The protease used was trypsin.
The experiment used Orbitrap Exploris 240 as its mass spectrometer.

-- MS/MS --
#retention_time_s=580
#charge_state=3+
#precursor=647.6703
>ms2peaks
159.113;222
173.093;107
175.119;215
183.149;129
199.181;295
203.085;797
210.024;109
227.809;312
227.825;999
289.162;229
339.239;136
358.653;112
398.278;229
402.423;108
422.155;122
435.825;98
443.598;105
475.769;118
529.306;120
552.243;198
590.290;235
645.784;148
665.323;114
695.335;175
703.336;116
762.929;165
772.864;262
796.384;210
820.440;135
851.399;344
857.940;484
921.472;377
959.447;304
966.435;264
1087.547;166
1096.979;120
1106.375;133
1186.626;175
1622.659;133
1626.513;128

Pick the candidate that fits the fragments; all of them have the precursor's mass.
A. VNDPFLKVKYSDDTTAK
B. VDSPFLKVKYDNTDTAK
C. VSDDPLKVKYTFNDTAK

The answer is VSDDPLKVKYTFNDTAK, option C. b and y ions matched to peaks: 1 for A, 2 for B and 8 for C.

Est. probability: 99%
Assigned peaks: 695.335 -> y6, 796.384 -> y7, 959.447 -> y8, 1087.547 -> y9, 1186.626 -> y10, 762.929 -> y13(2+), 820.440 -> y14(2+), 921.472 -> y16(2+), 159.113 -> a2, 339.239 -> internal-PLK